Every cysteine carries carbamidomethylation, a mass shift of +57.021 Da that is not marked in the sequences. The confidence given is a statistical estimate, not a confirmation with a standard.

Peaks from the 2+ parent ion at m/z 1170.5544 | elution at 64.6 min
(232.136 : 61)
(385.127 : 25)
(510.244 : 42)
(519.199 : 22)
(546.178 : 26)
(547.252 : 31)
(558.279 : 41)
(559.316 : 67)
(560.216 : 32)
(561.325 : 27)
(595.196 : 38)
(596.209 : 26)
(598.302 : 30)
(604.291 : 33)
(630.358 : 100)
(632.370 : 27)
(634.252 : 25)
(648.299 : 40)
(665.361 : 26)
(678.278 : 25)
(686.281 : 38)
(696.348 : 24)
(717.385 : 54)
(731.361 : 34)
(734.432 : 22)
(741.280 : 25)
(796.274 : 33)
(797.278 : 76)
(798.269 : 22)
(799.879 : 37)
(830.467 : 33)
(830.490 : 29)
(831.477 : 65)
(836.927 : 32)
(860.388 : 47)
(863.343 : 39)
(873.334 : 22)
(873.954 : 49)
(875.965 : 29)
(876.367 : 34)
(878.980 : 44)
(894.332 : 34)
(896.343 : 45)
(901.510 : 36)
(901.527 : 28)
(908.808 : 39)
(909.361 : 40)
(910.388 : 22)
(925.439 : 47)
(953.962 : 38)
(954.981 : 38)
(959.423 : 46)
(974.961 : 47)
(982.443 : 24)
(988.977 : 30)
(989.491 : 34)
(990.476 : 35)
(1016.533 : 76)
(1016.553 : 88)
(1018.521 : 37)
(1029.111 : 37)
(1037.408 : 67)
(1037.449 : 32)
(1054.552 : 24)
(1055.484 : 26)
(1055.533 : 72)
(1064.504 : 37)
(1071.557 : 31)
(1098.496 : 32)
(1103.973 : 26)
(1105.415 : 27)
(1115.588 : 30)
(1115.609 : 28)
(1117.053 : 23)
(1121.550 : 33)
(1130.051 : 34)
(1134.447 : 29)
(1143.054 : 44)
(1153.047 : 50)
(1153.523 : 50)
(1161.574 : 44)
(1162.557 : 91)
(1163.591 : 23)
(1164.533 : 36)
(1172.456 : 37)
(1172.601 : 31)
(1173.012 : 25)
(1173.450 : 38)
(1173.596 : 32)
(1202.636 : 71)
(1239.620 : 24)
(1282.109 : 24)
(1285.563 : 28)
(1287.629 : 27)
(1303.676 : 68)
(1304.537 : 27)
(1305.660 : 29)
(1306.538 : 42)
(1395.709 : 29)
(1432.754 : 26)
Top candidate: TMMACGGSIQTSVN(+0.98)ALSADVLGR, probability 99%
Modified residues: deamidation on N14; Precursor mass error: +1.0 ppm; Share of listed intensity explained: 22%; Bond coverage: 14 of 22; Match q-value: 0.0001; Source protein: T-complex protein 1 subunit eta (CCT7, Q99832); Precursor neutral mass: 2339.094 Da; Order not fixed by the main ion series: T1-M3, A4-C5, G6-S8, D19-L21, G22-R23
Fragment assignments: 232.136 (y2), 559.316 (y5), 595.196 (b5), 630.358 (y6), 717.385 (y7), 796.274 (b8), 830.467 (y8), 901.510 (y9), 909.361 (b9), 988.977 (y20^2), 1016.533 (y10), 1037.408 (b10), 1115.609 (y11), 1202.636 (y12), 1303.676 (y13), 1306.538 (b13-H2O)

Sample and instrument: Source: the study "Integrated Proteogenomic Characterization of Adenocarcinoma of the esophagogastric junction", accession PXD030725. The sample was sourced from Homo sapiens. Recorded for this sample: material: esophagogastric junction tissue. Digestion enzyme: trypsin. Data were collected on autoflex.